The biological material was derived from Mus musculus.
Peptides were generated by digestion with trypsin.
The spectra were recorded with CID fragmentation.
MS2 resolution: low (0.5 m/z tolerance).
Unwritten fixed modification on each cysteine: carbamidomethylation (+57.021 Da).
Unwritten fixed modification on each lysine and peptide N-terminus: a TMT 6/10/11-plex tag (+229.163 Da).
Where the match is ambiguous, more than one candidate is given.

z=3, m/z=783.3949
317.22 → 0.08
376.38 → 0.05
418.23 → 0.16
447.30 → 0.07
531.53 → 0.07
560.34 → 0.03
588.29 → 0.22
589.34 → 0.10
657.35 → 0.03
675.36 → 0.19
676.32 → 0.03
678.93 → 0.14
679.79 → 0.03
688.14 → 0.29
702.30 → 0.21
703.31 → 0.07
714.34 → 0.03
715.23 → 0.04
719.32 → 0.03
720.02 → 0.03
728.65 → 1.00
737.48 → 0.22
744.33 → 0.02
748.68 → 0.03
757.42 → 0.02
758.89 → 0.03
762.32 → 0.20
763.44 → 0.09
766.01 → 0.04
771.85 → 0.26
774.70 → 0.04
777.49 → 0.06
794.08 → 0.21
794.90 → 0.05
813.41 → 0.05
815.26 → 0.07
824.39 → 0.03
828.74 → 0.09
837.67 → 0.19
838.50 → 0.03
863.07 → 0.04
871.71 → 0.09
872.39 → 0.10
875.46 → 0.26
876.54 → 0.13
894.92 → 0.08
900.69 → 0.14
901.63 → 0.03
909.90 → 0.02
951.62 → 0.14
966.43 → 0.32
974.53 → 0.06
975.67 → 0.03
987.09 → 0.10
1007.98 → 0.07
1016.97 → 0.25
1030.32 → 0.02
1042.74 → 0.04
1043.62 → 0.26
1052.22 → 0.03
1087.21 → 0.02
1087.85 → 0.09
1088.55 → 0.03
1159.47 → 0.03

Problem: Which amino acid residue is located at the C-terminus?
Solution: Arginine [R].

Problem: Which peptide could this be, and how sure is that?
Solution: EQSQPCAENTVLSSGLTAAR
Certainty: 99%

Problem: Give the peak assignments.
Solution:
317.22  y3
418.23  y4
588.29  y6
675.36  y7
762.32  y8
875.46  y9
974.53  y10
702.30  b4
1159.47  b8
688.14  b10^2
737.48  b11^2
794.08  b12^2
837.67  b13^2
966.43  b16^2
1016.97  b17^2
1087.85  b19^2
657.35  y7-H2O
744.33  y8-H2O
678.93  b10-H2O^2
728.65  b11-H2O^2
589.34  y6 isotope
676.32  y7 isotope
703.31  b4 isotope
763.44  y8 isotope
876.54  y9 isotope
975.67  y10 isotope

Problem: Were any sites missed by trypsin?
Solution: Zero missed sites.

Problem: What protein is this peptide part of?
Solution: Casein kinase II subunit alpha' (Csnk2a2, O54833), residues 331 to 350 (shared; other genes: 1).

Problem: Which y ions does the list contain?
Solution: y3, y4, y6, y7, y8, y9 and y10.